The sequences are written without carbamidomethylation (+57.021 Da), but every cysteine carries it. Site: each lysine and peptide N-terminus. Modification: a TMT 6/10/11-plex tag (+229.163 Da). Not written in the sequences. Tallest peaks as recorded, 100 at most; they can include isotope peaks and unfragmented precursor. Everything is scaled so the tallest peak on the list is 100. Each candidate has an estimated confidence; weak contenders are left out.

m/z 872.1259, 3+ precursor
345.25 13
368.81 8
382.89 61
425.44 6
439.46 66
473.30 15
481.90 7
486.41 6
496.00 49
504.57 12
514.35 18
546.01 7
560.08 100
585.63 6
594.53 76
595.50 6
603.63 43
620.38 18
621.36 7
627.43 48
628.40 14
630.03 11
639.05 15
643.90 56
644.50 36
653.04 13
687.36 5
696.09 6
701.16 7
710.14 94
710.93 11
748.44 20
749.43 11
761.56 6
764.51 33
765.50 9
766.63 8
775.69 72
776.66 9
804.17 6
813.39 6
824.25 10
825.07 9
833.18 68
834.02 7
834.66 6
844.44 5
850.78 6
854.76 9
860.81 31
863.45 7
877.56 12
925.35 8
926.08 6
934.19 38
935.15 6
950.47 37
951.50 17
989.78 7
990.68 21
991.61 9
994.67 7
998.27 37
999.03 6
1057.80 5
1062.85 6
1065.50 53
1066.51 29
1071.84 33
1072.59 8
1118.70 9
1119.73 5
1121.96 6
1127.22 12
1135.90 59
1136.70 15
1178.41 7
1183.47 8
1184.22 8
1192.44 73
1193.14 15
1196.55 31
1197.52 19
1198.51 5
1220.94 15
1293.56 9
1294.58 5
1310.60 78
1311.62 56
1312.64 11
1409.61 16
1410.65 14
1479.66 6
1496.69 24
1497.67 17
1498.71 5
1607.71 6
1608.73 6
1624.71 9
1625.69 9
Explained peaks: 345.25 (y_3+ +LGR), 473.30 (y_4+ +Q), 620.38 (y_5+ +F), 748.44 (y_6+ +Q), 863.45 (y_7+ +D), 950.47 (y_8+ +S), 1065.50 (y_9+ +D), 1196.55 (y_10+ +M), 1310.60 (y_11+ +N), 1409.61 (y_12+ +V), 1496.69 (y_13+ +S), 1624.71 (y_14+ +Q), 926.08 (y_16++ +LL), 994.67 (y_17++ +H), 514.35 (b_3+ +QGV), 627.43 (b_4+ +L), 764.51 (b_5+ +H), 382.89 (b_5++), 877.56 (b_6+ +L), 439.46 (b_6++), 990.68 (b_7+ +L), 496.00 (b_7++), 1118.70 (b_8+ +Q), 560.08 (b_8++), 603.63 (b_9++ +S), 653.04 (b_10++ +V), 710.14 (b_11++ +N), 775.69 (b_12++ +M), 833.18 (b_13++ +D), 934.19 (b_15++ +SD), 998.27 (b_16++ +Q), 1071.84 (b_17++ +F), 1135.90 (b_18++ +Q), 1192.44 (b_19++ +L), 1220.94 (b_20++ +G), 1293.56 (y_11-NH3+), 1479.66 (y_13-NH3+), 1607.71 (y_14-NH3+), 643.90 (b_10-H2O++), 486.41 (a_3+), 621.36 (y_5+ 13C), 628.40 (b_4+ 13C), 749.43 (y_6+ 13C), 765.50 (b_5+ 13C), 951.50 (y_8+ 13C), 991.61 (b_7+ 13C), 1066.51 (y_9+ 13C), 1119.73 (b_8+ 13C), 1197.52 (y_10+ 13C), 1294.58 (y_11-NH3+ 13C), 1311.62 (y_11+ 13C), 1410.65 (y_12+ 13C), 1497.67 (y_13+ 13C), 1608.73 (y_14-NH3+ 13C), 1625.69 (y_14+ 13C)
Match: QGVLHLLQSVNMDSDQFQLGR (confidence 98%)
PTMs: only the fixed ones
Calculated monoisotopic mass: 2613.3536 Da
Precursor error: +0.9 ppm
Matched intensity: 77%
Backbone bonds with an ion: 18 of 20
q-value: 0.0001
Protein: Unconventional myosin-Ie (MYO1E, Q12965)
Location: 653-673
Taxon: Homo sapiens
Precursor neutral mass: 2613.356 Da

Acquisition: This sample is of Homo sapiens origin. The sample: fraction: 5. Peptides were produced with trypsin as the protease. Precursors were fragmented using CID; instrument: Orbitrap Fusion Lumos. MS2 resolution: low (0.5 m/z tolerance).